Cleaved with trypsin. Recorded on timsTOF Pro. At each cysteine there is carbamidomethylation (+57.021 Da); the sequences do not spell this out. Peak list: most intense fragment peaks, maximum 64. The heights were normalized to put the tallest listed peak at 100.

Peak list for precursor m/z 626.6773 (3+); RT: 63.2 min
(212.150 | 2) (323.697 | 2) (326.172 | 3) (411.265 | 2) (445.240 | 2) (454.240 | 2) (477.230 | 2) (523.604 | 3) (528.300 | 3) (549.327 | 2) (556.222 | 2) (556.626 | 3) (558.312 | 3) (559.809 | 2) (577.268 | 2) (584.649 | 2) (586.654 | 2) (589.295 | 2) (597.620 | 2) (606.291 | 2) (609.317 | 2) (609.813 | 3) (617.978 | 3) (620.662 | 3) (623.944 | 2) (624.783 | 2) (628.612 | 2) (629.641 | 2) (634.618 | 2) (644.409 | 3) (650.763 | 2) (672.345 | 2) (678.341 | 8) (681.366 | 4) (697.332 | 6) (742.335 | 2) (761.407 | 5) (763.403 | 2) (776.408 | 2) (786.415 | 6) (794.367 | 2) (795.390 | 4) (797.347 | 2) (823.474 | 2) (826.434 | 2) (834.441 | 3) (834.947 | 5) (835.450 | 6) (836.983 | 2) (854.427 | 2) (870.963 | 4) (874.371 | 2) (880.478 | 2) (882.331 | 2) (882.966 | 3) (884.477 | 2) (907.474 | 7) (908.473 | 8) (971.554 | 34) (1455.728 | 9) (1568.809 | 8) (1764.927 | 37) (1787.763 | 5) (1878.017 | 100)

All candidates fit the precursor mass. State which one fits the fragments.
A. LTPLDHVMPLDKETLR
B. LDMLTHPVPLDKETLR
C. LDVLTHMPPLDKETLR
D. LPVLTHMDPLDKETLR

D fits best. The counts of b and y ions that match are 7 for A, 7 for B, 7 for C and 11 for D.

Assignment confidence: near certain
Assigned peaks:
m/z 323.697: y(5)++
m/z 326.172: int(DPL)
m/z 445.240: b(8)-H2O++
m/z 454.240: b(8)++
m/z 523.604: y(13)+++
m/z 609.317: y(10)++
m/z 609.813: y(10)++ isotope
m/z 672.345: b(12)-NH3++
m/z 761.407: y(6)+
m/z 834.441: y(14)++
m/z 834.947: y(14)++ isotope
m/z 835.450: y(14)++ 2nd isotope
m/z 882.966: y(15)++
m/z 907.474: b(8)+
m/z 971.554: y(8)+
m/z 1455.728: y(12)+
m/z 1568.809: y(13)+
m/z 1764.927: y(15)+
m/z 1878.017: parent+